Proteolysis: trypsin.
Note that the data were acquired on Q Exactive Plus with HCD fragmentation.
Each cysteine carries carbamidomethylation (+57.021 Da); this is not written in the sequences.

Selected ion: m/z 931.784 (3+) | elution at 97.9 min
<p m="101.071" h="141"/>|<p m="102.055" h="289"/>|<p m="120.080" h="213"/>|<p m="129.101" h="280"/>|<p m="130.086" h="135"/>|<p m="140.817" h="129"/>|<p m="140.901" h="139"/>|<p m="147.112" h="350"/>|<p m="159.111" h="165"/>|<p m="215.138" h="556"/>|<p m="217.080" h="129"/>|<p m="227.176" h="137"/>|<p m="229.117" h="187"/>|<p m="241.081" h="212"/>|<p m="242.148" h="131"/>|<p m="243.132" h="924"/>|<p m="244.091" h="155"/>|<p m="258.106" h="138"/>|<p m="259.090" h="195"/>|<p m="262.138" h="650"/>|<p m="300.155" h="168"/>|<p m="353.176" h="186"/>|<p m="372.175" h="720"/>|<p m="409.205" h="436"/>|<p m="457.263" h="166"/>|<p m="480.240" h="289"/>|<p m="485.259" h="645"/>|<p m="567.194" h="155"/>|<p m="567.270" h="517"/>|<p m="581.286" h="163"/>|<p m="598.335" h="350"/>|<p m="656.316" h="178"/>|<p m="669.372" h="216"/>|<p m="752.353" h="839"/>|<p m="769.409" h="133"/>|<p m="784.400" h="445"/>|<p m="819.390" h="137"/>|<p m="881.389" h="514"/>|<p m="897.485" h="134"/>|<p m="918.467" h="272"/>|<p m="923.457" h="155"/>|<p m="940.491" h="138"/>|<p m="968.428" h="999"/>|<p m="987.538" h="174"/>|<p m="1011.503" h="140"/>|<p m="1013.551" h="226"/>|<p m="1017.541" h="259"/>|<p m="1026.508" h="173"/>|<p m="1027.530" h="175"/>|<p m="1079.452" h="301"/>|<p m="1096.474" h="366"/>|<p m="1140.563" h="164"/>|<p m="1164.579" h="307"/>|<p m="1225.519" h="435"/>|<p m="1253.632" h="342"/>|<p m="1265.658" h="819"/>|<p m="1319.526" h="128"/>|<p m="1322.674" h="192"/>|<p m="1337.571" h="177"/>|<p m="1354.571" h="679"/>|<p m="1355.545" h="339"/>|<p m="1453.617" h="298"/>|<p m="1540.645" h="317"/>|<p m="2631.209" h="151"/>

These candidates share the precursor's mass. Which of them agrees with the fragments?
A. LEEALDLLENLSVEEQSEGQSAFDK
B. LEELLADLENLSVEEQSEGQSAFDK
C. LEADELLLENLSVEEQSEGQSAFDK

B, which is LEELLADLENLSVEEQSEGQSAFDK. Matched b and y fragment ions: 17 for A, 20 for B and 16 for C.

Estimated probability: 0.99
Peak identities:
- y1, 147.112
- y2, 262.138
- y3, 409.205
- y4, 480.240
- y5, 567.270
- y7, 752.353
- y8, 881.389
- y9, 968.428
- y10, 1096.474
- y11, 1225.519
- y12, 1354.571
- y13, 1453.617
- y14, 1540.645
- b2, 243.132
- b3, 372.175
- b4, 485.259
- b5, 598.335
- b6, 669.372
- b7, 784.400
- b8, 897.485
- b9, 1026.508
- b10, 1140.563
- b11, 1253.632
- y1-H2O, 129.101
- y1-NH3, 130.086
- y10-NH3, 1079.452
- b12-H2O, 1322.674
- a2, 215.138
- a4, 457.263
- internal SE, 217.080
- internal DL, 229.117
- internal EE-H2O, 241.081
- internal EN, 244.091
- internal EQ, 258.106
- internal EE, 259.090
- internal LAD, 300.155
- imm. Q, 101.071
- imm. E, 102.055
- imm. F, 120.080